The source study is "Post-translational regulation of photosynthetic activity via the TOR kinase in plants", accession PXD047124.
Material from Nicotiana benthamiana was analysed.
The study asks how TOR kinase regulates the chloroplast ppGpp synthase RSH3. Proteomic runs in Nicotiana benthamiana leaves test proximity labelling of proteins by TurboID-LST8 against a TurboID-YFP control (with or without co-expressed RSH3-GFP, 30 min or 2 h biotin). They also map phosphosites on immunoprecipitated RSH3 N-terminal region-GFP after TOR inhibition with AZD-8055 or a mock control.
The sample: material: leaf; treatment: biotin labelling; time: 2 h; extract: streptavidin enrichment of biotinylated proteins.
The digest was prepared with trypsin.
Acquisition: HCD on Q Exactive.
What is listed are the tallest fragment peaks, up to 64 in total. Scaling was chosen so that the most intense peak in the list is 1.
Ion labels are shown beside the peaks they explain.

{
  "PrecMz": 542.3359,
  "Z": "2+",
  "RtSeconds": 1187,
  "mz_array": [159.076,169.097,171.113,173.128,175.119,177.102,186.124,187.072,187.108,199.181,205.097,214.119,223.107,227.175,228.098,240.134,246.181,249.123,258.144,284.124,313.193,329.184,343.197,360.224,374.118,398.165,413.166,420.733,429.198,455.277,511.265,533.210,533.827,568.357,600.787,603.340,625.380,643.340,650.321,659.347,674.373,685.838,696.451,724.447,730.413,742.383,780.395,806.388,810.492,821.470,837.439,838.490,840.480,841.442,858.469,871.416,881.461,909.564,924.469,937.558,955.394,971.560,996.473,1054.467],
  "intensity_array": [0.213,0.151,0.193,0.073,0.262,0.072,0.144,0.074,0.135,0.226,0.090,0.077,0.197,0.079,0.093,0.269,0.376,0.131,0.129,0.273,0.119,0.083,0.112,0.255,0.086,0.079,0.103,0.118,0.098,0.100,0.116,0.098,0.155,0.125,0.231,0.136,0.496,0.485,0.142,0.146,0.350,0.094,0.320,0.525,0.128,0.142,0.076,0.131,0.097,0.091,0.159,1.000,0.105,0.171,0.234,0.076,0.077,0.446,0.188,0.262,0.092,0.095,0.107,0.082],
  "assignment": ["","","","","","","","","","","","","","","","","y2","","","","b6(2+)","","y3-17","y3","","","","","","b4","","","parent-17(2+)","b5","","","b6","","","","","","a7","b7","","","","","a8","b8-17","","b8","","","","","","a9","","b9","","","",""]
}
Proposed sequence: RALNLGVNVK [secure, 99%]
Error: +1.1 ppm | Matched intensity: 39% | Cleavages seen: 6 of 9 | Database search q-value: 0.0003 | Observed mass: 1082.657 Da | Order taken from the database: R1-N4
Looks chimeric with: GTVAVGFDTHPNGEVK [z=3] - 159.076 = b2, 258.144 = b3, 329.184 = b4, 643.340 = y6, 780.395 = y7, 996.473 = y9